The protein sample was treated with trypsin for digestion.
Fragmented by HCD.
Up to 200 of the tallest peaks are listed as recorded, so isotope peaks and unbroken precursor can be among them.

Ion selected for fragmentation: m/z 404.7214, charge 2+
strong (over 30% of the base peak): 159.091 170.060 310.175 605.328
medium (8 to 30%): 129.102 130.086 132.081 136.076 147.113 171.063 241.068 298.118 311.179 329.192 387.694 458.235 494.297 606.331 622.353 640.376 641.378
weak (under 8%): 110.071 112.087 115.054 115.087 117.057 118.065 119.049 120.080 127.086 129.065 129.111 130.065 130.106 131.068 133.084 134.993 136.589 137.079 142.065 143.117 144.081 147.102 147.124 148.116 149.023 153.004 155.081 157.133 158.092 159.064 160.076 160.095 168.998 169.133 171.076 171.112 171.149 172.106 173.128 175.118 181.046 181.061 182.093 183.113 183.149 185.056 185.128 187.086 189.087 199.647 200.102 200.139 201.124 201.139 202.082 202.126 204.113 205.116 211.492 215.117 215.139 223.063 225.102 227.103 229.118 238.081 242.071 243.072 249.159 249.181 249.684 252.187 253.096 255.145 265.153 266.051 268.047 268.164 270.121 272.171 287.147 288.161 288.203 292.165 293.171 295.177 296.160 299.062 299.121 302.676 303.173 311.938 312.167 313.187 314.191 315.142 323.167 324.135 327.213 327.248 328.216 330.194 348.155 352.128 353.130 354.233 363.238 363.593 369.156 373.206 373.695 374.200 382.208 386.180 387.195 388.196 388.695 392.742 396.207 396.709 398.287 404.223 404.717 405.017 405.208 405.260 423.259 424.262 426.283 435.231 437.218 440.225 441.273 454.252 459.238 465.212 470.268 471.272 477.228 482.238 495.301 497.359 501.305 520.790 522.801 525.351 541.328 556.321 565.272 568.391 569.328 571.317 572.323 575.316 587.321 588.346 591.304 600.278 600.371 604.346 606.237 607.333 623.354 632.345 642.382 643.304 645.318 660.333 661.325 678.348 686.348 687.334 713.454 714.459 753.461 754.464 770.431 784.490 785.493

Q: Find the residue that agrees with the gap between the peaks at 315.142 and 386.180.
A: The match is alanine (A): gap 71.038, residue mass 71.037.

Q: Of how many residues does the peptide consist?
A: It contains 6 residues.

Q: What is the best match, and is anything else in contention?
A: WQAIYK
Match confidence: 0.99
Alternatives: none in contention

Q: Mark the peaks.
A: 159.091 imm(W), 605.328 y5-NH3, 310.175 y2, 136.076 imm(Y), 494.297 y4, 606.331 y5-NH3 13C, 147.113 y1, 129.102 y1-H2O, 622.353 y5, 130.086 y1-NH3, 298.118 b2-NH3, 311.179 y2 13C, 423.259 y3, 313.187 int. QAI, 495.301 y4 13C, 623.354 y5 13C, 396.207 prec-NH3 2+, 292.165 y2-H2O, 386.180 b3, 160.095 imm(W) 13C, 315.142 b2, 396.709 prec-NH3 2+ 13C, 200.102 int. QA, 185.128 int. AI, 369.156 b3-NH3, 157.133 int. AI-CO, 607.333 y5-NH3 13C2, 137.079 imm(Y) 13C, 424.262 y3 13C, 293.171 y2-H2O 13C, 404.717 prec 2+, 482.238 b4-NH3, 299.121 b2-NH3 13C, 314.191 int. QAI 13C, 148.116 y1 13C, 172.106 int. QA-CO, 287.147 a2

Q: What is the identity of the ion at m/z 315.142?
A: Ion b2 is the peak at m/z 315.142: the first 2 residues (WQ), charge 1+.

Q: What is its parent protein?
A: Calpain small subunit 1 (CAPNS1, P04632), residues 174 to 179.

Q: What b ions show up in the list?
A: b2 and b3.